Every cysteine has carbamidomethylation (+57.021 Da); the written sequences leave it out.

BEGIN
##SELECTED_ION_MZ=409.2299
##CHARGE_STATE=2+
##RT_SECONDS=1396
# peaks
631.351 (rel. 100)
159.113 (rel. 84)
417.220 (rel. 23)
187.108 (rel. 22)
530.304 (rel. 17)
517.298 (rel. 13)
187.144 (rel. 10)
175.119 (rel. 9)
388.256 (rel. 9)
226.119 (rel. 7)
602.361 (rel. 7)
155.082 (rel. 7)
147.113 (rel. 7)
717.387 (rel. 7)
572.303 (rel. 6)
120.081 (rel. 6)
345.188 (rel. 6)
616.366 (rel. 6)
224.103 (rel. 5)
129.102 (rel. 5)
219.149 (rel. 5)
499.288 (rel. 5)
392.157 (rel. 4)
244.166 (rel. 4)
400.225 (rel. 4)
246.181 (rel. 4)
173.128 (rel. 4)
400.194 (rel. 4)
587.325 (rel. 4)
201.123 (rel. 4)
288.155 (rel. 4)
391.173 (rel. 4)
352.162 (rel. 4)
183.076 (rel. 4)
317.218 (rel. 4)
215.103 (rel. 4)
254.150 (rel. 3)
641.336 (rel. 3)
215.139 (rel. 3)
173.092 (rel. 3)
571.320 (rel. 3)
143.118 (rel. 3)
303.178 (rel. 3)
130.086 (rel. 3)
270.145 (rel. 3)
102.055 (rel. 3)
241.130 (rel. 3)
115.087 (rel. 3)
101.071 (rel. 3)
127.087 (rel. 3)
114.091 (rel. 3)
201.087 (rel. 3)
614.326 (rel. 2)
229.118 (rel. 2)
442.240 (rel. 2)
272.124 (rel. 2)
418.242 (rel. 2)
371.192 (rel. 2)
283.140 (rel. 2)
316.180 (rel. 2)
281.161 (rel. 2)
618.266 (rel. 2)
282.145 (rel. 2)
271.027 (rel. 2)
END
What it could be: {"SVTLNQR": 0.98}
Modified residues: none; Molecular formula: C33H60N12O12; Theoretical neutral mass: 816.4454 Da; Precursor mass error: -0.1 ppm; Bond coverage: 5 of 6; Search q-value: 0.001; Neutral mass: 816.445 Da; Residues whose order the peaks leave open: S1-V2
Fragment ions:
| m/z | ion |
|---|---|
| 175.119 | y1 |
| 303.178 | y2 |
| 417.220 | y3 |
| 530.304 | y4 |
| 631.351 | y5 |
| 316.180 | y5^2+ |
| 187.108 | b2 |
| 288.155 | b3 |
| 400.194 | y3-NH3 |
| 614.326 | y5-NH3 |
| 270.145 | b3-H2O |
| 159.113 | a2 |
| 400.225 | p-H2O^2+ |
| 173.128 | internal VT-CO |
| 187.144 | internal TL-CO |
| 201.123 | internal VT |
| 215.139 | internal TL |
| 101.071 | immonium Q |

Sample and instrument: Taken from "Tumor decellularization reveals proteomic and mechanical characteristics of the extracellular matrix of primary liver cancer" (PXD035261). The sample comes from Homo sapiens. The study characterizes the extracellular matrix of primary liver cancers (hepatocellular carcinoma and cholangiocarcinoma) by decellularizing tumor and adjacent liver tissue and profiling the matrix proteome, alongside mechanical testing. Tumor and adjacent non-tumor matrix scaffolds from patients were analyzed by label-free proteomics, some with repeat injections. Peptides were produced with trypsin as the protease. MS2 spectra: HCD, acquired on Orbitrap Fusion Lumos.